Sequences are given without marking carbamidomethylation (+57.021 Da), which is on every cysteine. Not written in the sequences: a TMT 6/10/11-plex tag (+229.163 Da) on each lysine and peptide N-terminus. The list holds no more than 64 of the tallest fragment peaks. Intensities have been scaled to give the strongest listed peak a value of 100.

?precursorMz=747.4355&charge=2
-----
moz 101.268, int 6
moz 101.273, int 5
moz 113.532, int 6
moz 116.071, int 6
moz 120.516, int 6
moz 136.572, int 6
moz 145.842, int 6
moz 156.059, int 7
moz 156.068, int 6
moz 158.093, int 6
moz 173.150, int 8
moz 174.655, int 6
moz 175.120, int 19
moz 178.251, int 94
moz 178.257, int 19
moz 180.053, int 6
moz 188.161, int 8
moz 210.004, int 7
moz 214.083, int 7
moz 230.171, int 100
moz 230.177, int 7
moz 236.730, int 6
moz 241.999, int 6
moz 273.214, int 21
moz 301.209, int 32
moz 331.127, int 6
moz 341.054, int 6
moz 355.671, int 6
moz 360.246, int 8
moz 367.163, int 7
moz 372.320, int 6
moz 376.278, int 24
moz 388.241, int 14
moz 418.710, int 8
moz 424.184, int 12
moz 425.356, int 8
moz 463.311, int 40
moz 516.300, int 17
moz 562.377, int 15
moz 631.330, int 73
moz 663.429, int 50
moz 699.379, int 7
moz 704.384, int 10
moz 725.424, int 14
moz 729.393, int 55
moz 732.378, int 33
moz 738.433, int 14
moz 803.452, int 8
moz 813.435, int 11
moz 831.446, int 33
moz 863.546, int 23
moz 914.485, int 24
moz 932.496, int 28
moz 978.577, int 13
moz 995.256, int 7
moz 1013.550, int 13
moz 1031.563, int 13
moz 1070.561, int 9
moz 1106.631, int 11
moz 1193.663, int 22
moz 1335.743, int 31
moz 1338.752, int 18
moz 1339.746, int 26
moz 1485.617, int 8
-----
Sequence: ASGADTVTVSK, 99%
Formula: C58[13C]8H114N14[15N]2O22; Calculated monoisotopic mass: 1492.8503 Da; Bonds covered: 9 of 10; Protein's organism: Desulfitobacterium hafniense; Measured neutral mass: 1492.856 Da
Ion assignments: 230.171 -> whole tag; 273.214 -> a1; 301.209 -> b1; 331.127 -> int(SGAD); 360.246 -> a2; 376.278 -> y1; 388.241 -> b2; 463.311 -> y2; 516.300 -> b4; 562.377 -> y3; 631.330 -> b5; 663.429 -> y4; 704.384 -> a6; 732.378 -> b6; 738.433 -> precursor-H2O 2+; 803.452 -> a7; 813.435 -> b7-H2O; 831.446 -> b7; 863.546 -> y6; 914.485 -> b8-H2O; 932.496 -> b8; 978.577 -> y7; 1013.550 -> b9-H2O; 1031.563 -> b9; 1106.631 -> y9; 1193.663 -> y10

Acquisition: Taxon: Desulfitobacterium hafniense DCB-2. Sample details: strain: DCB-2; material: cells; extract: OFF-Gel peptide fraction; fraction: 03. Protease used: trypsin. These are HCD spectra acquired on Orbitrap Fusion Lumos.